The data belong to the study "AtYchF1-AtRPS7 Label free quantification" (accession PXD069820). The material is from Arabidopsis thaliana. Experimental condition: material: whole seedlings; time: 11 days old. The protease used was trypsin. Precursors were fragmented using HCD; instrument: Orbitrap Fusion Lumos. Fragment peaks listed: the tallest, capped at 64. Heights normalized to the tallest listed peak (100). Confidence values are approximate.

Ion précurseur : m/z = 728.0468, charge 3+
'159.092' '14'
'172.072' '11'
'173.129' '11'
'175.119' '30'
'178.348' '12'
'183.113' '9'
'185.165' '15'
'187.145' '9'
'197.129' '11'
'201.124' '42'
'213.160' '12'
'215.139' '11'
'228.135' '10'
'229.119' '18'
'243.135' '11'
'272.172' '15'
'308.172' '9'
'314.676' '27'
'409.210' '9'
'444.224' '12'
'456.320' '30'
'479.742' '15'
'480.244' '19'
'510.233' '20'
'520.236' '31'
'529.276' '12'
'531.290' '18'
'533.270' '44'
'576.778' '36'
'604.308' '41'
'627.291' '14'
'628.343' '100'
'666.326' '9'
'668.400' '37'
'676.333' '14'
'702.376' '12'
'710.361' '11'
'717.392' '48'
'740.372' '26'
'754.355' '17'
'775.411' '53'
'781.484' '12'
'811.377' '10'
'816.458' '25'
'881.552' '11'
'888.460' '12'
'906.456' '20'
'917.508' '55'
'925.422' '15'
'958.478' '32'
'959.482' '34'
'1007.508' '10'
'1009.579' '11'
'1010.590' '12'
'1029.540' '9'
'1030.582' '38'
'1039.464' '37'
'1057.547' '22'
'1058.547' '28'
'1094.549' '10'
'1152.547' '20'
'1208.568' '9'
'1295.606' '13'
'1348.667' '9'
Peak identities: 175.119 (y1), 533.270 (y5), 604.308 (y6), 717.392 (y7), 816.458 (y8), 917.508 (y9), 308.172 (b2), 510.233 (b4), 754.355 (b6), 811.377 (b7), 925.422 (b8), 1039.464 (b9), 520.236 (b9 2+), 1152.547 (b10), 576.778 (b10 2+), 1348.667 (b12-H2O)
Possible identities:
1) H[Carbamidomethyl]LSDPFGNNLLTVIAGTAER: 0.60
2) [Carbamidomethyl]-HLSDPFGNNLLTVIAGTAER: 0.10
These differ only in where the modification sits.
Neutral mass: 2181.119 Da